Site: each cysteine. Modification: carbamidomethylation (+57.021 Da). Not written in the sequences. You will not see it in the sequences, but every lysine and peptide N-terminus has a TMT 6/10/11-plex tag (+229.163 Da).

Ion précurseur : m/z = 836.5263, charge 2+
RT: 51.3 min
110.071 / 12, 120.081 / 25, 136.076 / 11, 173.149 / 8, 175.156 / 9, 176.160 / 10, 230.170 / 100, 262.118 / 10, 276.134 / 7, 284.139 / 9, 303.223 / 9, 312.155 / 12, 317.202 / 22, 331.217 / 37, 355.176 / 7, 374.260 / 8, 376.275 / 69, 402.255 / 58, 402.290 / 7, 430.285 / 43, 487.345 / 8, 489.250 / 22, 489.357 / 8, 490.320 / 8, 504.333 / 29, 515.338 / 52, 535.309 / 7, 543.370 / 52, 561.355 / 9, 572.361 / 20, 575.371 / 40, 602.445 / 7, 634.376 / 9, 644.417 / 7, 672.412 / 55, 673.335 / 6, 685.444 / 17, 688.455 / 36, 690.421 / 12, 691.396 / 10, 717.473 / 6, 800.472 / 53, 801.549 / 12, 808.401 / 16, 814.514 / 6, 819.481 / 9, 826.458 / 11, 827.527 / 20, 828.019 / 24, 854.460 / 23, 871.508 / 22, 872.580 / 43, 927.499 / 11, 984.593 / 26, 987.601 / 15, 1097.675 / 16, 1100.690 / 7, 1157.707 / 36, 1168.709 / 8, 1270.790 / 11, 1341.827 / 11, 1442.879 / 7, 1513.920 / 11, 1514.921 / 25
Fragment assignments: y1 (376.275), y2 (504.333), y3 (575.371), y4 (688.455), y6 (872.580), y7 (987.601), y8 (1100.690), y9 (1157.707), y10 (1270.790), y11 (1341.827), b1 (331.217), b2 (402.255), b3 (515.338), b4 (572.361), b5 (685.444), b6 (800.472), b7 (871.508), b8 (984.593), b9 (1097.675), b10 (1168.709), a1 (303.223), a2 (374.260), a3 (487.345), tag ion (230.170)
Candidates:
1) TAIGLDAILAQK (0.99)
Molecular formula: C70[13C]8H136N16[15N]2O21
Monoisotopic mass: 1671.0337 Da
Explained intensity: 56%
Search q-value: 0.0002
From protein: ATP synthase subunit alpha (atpA, A0A6P1ZNI9)
Position in protein: 176-187
Organism: Oceanidesulfovibrio marinus

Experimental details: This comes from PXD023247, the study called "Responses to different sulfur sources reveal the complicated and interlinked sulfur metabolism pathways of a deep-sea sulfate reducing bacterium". The origin of the sample is Oceanidesulfovibrio marinus. Conditions of this sample: run type: fraction series; strain: CS1; material: cells. Enzyme used for proteolysis: trypsin. How were the spectra acquired? On Q Exactive Plus, using HCD.